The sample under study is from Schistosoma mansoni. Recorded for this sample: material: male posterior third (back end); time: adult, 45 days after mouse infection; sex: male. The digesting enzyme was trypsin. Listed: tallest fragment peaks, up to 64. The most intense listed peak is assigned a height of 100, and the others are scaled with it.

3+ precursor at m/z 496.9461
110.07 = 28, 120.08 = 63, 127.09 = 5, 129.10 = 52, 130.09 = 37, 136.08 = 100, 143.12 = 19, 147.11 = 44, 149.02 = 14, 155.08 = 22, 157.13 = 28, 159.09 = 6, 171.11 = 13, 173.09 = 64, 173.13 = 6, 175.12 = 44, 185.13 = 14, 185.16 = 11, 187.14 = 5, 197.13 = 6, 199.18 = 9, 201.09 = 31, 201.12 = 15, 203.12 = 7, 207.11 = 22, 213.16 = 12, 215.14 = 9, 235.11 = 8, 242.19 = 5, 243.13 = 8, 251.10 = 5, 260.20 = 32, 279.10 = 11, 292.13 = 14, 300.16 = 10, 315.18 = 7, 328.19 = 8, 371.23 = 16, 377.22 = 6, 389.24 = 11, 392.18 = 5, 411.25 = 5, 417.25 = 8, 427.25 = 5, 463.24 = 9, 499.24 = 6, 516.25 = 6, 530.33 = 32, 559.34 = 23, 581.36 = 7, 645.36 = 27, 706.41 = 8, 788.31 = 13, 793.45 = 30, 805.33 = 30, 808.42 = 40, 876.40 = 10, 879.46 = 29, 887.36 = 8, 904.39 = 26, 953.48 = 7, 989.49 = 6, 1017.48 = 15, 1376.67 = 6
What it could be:
- KM(+15.99)NHYDVLVLIK (99%)
Chemical formula: C68H113N17O18S
Monoisotopic mass: 1487.8170 Da
Precursor error: -0.4 ppm
Matched intensity: 33%
Organism: Schistosoma mansoni
Precursor neutral mass: 1487.816 Da
Peak assignments:
ion	m/z
Y immonium	136.08
y1-H2O	129.10
y1	147.11
y1-NH3	130.09
y2	260.20
b6	805.33
H immonium	110.07
b8	1017.48
b6-NH3	788.31
b4-CH4SO	463.24
int. DVL	328.19
b8-CH4SO	953.48
a8	989.49
int. DVLV	427.25
y2-H2O	242.19
y3^2+	187.14
Further peaks fit a co-eluting peptide: LAYDIIER (2+), giving y1 175.12, b2 185.13, y3 417.25, y4 530.33, y5 645.36, y6 808.42, y7 879.46